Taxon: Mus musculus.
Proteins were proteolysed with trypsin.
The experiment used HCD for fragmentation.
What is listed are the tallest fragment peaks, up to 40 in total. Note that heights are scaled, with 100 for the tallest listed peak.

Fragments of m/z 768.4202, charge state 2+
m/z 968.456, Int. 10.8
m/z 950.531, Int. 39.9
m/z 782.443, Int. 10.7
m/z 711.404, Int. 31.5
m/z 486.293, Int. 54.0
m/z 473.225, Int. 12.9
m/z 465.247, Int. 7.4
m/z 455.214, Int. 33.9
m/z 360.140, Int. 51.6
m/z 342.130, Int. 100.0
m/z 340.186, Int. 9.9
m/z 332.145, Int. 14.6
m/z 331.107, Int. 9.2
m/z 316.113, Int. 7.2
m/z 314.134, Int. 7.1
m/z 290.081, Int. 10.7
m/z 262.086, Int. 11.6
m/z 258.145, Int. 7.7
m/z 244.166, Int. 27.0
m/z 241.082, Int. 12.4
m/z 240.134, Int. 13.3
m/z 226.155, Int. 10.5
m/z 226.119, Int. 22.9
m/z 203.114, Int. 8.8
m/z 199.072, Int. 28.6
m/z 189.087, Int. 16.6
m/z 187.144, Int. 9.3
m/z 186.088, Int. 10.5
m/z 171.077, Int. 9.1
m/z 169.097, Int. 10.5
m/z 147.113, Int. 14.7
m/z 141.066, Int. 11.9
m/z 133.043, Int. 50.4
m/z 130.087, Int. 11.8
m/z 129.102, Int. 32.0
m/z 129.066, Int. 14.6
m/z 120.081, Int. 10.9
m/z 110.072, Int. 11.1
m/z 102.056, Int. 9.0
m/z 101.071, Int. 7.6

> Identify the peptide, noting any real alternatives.
[Acetyl]-TDTLLPAAPQPLEK [99%]

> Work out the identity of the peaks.
101.071 imm(Q); 102.056 imm(E); 129.102 y1-H2O; 130.087 y1-NH3; 147.113 y1; 169.097 int PA; 226.119 int PQ; 240.134 int PAA; 241.082 b2-H2O; 258.145 y2-H2O; 332.145 a3; 340.186 int PLE; 342.130 b3-H2O; 360.140 b3; 455.214 b4-H2O; 465.247 int PAAPQ; 473.225 b4; 486.293 y4; 711.404 y6; 782.443 y7; 950.531 y9

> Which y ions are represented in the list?
y1, y4, y6, y7 and y9.